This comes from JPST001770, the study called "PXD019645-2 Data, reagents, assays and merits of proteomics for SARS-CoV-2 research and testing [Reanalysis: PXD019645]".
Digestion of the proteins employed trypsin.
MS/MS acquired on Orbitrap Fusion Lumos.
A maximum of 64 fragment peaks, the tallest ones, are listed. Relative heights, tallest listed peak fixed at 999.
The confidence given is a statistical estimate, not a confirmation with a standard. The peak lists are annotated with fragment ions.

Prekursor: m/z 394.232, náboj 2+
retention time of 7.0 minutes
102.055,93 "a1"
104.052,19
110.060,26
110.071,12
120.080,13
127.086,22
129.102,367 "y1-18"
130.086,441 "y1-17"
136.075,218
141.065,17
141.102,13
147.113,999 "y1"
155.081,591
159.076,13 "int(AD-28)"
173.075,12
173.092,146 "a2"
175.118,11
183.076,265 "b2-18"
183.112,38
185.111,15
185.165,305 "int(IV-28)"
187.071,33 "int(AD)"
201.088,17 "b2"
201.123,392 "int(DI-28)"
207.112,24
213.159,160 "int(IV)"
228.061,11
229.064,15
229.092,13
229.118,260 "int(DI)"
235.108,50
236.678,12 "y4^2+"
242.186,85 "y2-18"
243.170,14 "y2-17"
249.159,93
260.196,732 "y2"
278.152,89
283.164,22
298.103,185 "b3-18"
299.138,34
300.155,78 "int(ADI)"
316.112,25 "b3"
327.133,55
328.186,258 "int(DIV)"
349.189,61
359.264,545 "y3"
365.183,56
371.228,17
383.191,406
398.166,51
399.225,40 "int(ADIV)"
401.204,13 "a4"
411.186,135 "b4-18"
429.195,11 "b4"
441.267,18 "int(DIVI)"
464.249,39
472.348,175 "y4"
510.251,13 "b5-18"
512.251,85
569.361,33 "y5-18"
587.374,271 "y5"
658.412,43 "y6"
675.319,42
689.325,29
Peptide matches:
#1 EADIVIK: 0.99
Modified residues: none
Calculated monoisotopic mass: 786.4487 Da
Residues the ladder does not order: none